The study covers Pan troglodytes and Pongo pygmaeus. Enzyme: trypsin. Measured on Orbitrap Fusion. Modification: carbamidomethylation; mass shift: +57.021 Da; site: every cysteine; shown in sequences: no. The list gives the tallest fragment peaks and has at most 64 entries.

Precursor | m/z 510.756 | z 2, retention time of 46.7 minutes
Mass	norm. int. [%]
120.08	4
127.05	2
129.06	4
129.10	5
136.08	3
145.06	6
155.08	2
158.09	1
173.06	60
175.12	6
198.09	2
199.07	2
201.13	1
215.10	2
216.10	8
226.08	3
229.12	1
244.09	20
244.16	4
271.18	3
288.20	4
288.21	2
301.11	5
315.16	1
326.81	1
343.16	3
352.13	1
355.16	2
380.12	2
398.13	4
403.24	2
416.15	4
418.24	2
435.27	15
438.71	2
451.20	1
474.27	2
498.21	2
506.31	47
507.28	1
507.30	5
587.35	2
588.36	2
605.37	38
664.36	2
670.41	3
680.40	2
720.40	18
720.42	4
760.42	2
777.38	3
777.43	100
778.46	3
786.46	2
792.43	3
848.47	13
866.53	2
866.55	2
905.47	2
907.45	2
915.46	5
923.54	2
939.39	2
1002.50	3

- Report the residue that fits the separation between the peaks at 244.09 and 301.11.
  The gap comes to 57.02. The residue that fits is glycine (G), residue mass 57.02.

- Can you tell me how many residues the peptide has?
  10 residues.

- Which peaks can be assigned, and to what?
  y1 +R at 175.12, y2 +I at 288.20, y3 +F at 435.27, y4 +A at 506.31, y5 +V at 605.37, y6 +D at 720.40, y7 +G at 777.43, y8 +A at 848.47, y9 +G at 905.47, b2 +DG at 173.06, b3 +A at 244.09, b4 +G at 301.11, b5 +D at 416.15, y1-17 at 158.09, y2-17 at 271.18, y3-17 at 418.24, y5-17 at 588.36, b3-18 at 226.08, b5-18 at 398.13, a2 at 145.06, a3 at 216.10, int. GA at 129.06, int. DV at 215.10, int. AGDV at 343.16, immonium F at 120.08

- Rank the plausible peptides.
    DGAGDVAFIR (very high)

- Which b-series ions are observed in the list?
  b2, b3, b4 and b5.

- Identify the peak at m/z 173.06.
  The peak at m/z 173.06 is b2: the first 2 residues (DG), charge 1+.

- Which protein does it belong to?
  Lactotransferrin (CK820_G0005229, A0A2J8PAE9, Pan troglodytes), residues 232 to 241; number of other genes with the same peptide: 1.